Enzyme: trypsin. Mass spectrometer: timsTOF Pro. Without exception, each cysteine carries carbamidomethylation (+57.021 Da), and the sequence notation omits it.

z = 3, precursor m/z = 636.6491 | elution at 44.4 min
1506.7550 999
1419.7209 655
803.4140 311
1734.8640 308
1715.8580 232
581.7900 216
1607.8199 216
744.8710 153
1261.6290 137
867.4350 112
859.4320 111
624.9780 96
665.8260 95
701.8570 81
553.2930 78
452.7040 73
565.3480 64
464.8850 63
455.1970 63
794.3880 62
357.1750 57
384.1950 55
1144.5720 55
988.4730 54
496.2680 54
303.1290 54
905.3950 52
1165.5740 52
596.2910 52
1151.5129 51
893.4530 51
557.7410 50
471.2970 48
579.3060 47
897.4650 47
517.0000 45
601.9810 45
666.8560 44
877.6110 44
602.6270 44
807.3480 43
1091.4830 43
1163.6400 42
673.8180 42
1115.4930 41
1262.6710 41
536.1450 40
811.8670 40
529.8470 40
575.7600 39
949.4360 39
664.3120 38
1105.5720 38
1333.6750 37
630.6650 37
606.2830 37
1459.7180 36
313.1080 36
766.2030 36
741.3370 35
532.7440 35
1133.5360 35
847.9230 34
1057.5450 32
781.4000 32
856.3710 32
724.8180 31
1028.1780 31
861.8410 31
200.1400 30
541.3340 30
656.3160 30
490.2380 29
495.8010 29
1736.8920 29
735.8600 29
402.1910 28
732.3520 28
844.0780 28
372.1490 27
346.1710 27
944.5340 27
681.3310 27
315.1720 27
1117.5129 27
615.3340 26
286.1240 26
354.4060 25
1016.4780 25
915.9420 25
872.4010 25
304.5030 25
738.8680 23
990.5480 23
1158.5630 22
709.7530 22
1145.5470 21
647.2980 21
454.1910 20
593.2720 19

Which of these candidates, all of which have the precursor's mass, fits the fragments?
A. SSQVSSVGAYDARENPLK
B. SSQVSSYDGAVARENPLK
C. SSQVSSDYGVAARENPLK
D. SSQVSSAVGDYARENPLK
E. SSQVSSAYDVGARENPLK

Selected: D, SSQVSSAVGDYARENPLK. Count the b and y ions that match: 11 for A, 8 for B, 8 for C, 14 for D and 10 for E.

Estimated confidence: very high, 99%
Fragment annotation: 1506.76 [y14]; 1419.72 [y13]; 803.41 [y15(2+)]; 1715.86 [y16-H2O]; 581.79 [y10(2+)]; 744.87 [y14-H2O(2+)]; 1261.63 [y11]; 867.44 [y16(2+)]; 701.86 [y13-NH3(2+)]; 553.29 [y9(2+)]; 384.20 [b4-H2O]; 1144.57 [y10-H2O]; 303.13 [b3]; 471.30 [y4]; 666.86 [y12(2+)]; 1105.57 [y9]; 402.19 [b4]; 990.55 [y8]; 1145.55 [y10-NH3]; 647.30 [b7]